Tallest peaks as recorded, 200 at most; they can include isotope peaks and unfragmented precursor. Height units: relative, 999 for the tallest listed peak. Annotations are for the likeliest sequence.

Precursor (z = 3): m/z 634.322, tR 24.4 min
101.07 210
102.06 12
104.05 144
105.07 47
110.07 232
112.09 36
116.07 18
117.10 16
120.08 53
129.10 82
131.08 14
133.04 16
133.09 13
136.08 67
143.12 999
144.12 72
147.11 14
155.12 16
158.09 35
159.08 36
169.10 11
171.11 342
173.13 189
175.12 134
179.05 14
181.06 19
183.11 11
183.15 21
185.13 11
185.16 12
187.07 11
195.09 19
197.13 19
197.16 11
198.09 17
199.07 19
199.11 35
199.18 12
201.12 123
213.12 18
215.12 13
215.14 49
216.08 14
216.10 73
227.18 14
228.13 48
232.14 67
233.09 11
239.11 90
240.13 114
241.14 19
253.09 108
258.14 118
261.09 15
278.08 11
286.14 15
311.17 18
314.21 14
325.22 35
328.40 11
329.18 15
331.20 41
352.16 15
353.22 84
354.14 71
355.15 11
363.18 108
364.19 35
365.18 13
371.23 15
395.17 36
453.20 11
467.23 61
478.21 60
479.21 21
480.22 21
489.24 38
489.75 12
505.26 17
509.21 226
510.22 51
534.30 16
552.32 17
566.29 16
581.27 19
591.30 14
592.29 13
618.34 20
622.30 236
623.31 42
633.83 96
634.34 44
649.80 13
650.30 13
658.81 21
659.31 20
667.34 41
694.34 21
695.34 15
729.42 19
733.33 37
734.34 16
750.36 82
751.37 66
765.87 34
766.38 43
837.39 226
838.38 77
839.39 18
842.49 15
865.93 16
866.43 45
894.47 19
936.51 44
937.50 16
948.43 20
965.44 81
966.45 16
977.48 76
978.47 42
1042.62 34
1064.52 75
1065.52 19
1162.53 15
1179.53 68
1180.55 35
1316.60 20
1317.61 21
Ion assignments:
143.12  a2
171.11  b2
622.30  y5
110.07  imm. H
837.39  y7
509.21  y4
101.07  imm. Q
173.13  internal LS-CO
104.05  imm. M
175.12  y1
201.12  internal LS
258.14  b3
240.13  b3-H2O
253.09  internal HD
239.11  internal TH
353.22  b4-H2O
750.36  y6
965.44  y8
838.38  y7 13C
1064.52  y9
216.10  internal QS
144.12  a2 13C
354.14  internal THD
1179.53  y10
232.14  y2
467.23  internal LTHD
510.22  y4 13C
215.14  internal LT
228.13  internal VQ
936.51  b9
623.31  y5 13C
733.33  y6-NH3
395.17  y3
112.09  imm. R-NH3
158.09  y1-NH3
765.87  y13++
658.81  y11++
480.22  internal HDVQ
1317.61  y11 13C
1316.60  y11
659.31  y11++ 13C
948.43  y8-NH3
1065.52  y9 13C
581.27  y10-H2O++
197.13  internal LT-H2O
241.14  b3-H2O 13C
311.17  internal SQL-H2O
839.39  y7 13C2
198.09  y3++
865.93  y15++
329.18  internal SQL
352.16  internal HDV
1162.53  y10-NH3
371.23  b4
227.18  internal IL
314.21  internal LSI
650.30  y11-H2O++ 13C
215.12  y2-NH3
649.80  y11-H2O++
199.18  internal IL-CO
278.08  internal NM[+31.9898]
183.11  internal LS-H2O
Sequence: GLSILTHDVQSQLNM[+31.9898]GR
Confidence: moderate, 80%
Other candidates: n/a
Observed mass: 1899.944 Da

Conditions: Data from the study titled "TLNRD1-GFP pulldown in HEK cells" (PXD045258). In terms of species, the sample is from Homo sapiens. Sample conditions: strain: HEK293T; material: cell lysate; genotype: transient expression of GFP-TLNRD1; treatment: GFP-TLNRD1 bait; medium: DMEM with 10% fetal bovine serum; extract: GFP-Trap pulldown. The peptides result from digestion with trypsin. Instrument = Orbitrap Fusion Lumos; fragmentation = HCD.